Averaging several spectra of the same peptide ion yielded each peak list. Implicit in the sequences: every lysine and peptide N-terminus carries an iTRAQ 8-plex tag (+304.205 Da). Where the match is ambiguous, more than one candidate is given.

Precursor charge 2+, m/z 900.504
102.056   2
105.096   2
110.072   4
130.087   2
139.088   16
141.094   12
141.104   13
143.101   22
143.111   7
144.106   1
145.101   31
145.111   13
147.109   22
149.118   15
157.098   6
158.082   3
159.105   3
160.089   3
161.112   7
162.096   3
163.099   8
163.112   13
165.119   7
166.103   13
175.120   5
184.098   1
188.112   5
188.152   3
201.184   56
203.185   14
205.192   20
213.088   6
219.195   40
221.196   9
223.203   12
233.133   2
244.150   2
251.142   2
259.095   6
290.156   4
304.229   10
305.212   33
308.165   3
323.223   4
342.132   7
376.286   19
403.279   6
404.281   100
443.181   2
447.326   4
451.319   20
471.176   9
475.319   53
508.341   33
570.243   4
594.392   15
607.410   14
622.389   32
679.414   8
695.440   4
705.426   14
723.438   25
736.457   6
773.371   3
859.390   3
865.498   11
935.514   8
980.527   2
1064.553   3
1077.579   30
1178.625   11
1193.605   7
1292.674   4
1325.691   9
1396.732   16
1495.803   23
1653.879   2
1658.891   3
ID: VAFTPDEEVGK
Probability: 99%
Elemental formula: C67[13C]14H130N18[15N]2O25 | Stretches of unproven order: none
Matched peaks: b1 at 404.281; b2 at 475.319; y2 at 508.341; intact tag at 305.212; b3 at 622.389; y7 at 1077.579; b4 at 723.438; y1 at 451.319; a1 at 376.286; y10 at 1396.732; a3 at 594.392; y3 at 607.410; b4-H2O at 705.426; y5 at 865.498; y8 at 1178.625; y9 at 1325.691; int(PDEE) at 471.176; b6 at 935.514; int(PDE) at 342.132; b8 at 1193.605; y4 at 736.457; int(EE) at 259.095; int(PD) at 213.088; int(VG) at 157.098; b9 at 1292.674; a2 at 447.326; a4 at 695.440; int(PDEEV) at 570.243; b7 at 1064.553; y6 at 980.527; int(TPDE) at 443.181; imm(E) at 102.056

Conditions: The sample material stems from Escherichia coli. Fragmented by HCD.